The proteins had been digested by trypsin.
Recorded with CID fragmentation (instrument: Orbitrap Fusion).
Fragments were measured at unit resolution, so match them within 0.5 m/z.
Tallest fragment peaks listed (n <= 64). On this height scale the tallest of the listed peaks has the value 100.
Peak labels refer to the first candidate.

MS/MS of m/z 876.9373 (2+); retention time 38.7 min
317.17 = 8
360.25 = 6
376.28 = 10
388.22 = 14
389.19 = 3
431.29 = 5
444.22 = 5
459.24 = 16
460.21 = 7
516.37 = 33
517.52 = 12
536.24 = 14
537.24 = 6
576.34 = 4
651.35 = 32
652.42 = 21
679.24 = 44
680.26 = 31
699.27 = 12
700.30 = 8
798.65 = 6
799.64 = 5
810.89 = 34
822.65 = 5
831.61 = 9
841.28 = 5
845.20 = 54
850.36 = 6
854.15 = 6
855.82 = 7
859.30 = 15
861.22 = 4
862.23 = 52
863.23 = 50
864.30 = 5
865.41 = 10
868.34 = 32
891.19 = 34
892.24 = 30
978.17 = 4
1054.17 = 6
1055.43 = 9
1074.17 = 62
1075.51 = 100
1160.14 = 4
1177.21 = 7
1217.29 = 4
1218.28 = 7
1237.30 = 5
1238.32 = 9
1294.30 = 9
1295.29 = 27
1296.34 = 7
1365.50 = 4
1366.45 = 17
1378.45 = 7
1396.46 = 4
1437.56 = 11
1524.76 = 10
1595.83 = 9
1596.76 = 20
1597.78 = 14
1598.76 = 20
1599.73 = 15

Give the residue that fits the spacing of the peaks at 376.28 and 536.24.
Taking the difference yields 159.96, in agreement with cysteine (C) with carbamidomethylation, residue mass 160.03.

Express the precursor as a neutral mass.
1751.860 Da, i.e. (m/z − 1.00728) × 2.

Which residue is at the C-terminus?
K = lysine.

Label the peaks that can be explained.
y6 = 1074.17, y4 = 862.23, b5 = 679.24, b7 = 891.19, b4 = 516.37, precursor-H2O++ = 868.34, b3 = 459.24, y2 = 536.24, b2 = 388.22, y3 = 699.27, b4 isotope = 517.52, y1 = 376.28, y8 = 1294.30, b1 = 317.17, a2 = 360.25, y2 isotope = 537.24, y7 = 1237.30, a3 = 431.29, y9 = 1365.50, b9 = 1217.29, b2 isotope = 389.19

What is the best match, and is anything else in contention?
- (tmt)-SAAGYPDYYC(cam)K(tmt), probability 99%

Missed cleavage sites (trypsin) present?
Zero.

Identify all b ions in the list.
b1, b2, b3, b4, b5, b7 and b9.

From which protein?
Chromodomain-helicase-DNA-binding protein 1 (CHD1, O14646), residues 402 to 412.